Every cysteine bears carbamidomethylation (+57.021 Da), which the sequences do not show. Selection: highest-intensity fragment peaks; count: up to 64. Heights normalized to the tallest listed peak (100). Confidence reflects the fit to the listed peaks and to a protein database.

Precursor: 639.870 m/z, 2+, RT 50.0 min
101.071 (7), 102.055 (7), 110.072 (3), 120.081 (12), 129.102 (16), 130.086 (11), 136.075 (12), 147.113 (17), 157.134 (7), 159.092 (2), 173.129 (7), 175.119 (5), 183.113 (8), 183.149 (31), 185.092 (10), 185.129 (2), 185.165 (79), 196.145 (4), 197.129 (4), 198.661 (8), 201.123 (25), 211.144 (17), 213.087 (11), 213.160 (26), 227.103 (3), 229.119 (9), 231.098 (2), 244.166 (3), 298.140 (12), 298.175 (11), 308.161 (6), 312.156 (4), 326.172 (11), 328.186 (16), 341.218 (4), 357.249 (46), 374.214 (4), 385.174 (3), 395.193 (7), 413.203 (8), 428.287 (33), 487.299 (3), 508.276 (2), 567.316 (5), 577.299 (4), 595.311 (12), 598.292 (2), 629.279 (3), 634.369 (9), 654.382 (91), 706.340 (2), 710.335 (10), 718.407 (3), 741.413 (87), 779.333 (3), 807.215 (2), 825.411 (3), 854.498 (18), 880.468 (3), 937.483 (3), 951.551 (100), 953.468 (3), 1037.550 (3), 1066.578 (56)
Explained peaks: 951.551 y9 | 654.382 y6 | 741.413 y7 | 185.165 a2 | 1066.578 y10 | 357.249 y3 | 428.287 y4 | 183.149 internal-PL-CO | 213.160 b2 | 201.123 internal-LS | 854.498 y8 | 211.144 internal-PL | 147.113 y1 | 328.186 b3 | 129.102 y1-H2O | 298.140 internal-PEA | 595.311 internal-PLSPEA | 130.086 y1-NH3 | 298.175 internal-PLS | 213.087 internal-DP | 326.172 internal-DPL | 185.092 internal-SP | 183.113 internal-LS-H2O | 413.203 internal-DPLS | 395.193 internal-PEAP | 173.129 internal-LS-CO | 102.055 immonium E | 312.156 internal-VDP | 227.103 internal-PE | 385.174 internal-SPEA | 508.276 internal-PEAPI
Proposed sequence: IVDPLSPEAPIK (confidence 99%)
Modified residues: none
Matched intensity: 83%
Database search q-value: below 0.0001
Protein's organism: Schistosoma mansoni
Precursor neutral mass: 1277.725 Da

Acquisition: The material is from Schistosoma mansoni. Proteins were proteolysed with trypsin.